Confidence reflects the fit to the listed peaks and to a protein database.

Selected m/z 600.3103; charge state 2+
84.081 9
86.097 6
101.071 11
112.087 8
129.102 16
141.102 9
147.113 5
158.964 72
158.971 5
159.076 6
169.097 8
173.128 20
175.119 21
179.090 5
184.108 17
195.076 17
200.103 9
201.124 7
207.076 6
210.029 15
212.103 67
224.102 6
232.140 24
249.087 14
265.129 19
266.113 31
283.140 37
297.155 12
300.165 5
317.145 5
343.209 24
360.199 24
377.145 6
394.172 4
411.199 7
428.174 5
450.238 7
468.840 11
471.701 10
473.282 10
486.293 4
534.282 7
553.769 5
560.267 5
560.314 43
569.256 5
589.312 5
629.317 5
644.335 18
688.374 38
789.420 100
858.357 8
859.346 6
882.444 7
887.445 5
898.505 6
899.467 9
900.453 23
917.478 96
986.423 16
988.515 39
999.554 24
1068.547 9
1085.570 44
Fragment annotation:
175.119  y1
232.140  y2
360.199  y3
473.282  y4
560.314  y5
688.374  y6
789.420  y7
917.478  y8
988.515  y9
1085.570  y10
212.103  b2
283.140  b3
411.199  b4
899.467  y8-H2O
900.453  y8-NH3
450.238  y8-H2O²⁺
1068.547  y10-NH3
534.282  y10-H2O²⁺
195.076  b2-NH3
265.129  b3-H2O
266.113  b3-NH3
394.172  b4-NH3
184.108  a2
141.102  internal PA-CO
169.097  internal PA
173.128  internal SI-CO
200.103  internal AQ
201.124  internal SI
297.155  internal PAQ
317.145  internal TQS
86.097  L/I immonium
101.071  Q immonium
112.087  R-NH3 immonium
First choice: NPAQTQSIQGR (confidence 99%)
Modifications: none | Theoretical neutral mass: 1198.6054 Da | Matched intensity: 70% | Bond coverage: 10 of 10 | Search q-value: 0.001 | Protein: Putative Surface associated S-layer protein (NCAV_0187, A0A2K5AP30) | Protein's organism: Candidatus Nitrosocaldus | Neutral mass: 1198.606 Da | Peptide ends: one end was not made by the enzyme | Order not fixed by the main ion series: none

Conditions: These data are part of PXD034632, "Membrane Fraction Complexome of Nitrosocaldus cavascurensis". Organism of origin: Candidatus Nitrosocaldus cavascurensis. Recorded for this sample: material: cell membrane fraction; medium: freshwater medium with 1 mM ammonium chloride and 1 mM pyruvate; setting: bioreactor batch culture at 68 °C, pH 7.0; extract: n-dodecyl-beta-D-maltoside solubilized membrane proteins, blue-native PAGE gel bands. The digesting enzyme was trypsin. Which instrument? Q Exactive HF. The peak lists were processed by MaxQuant, which moves fragments of known charge to their 1+ m/z.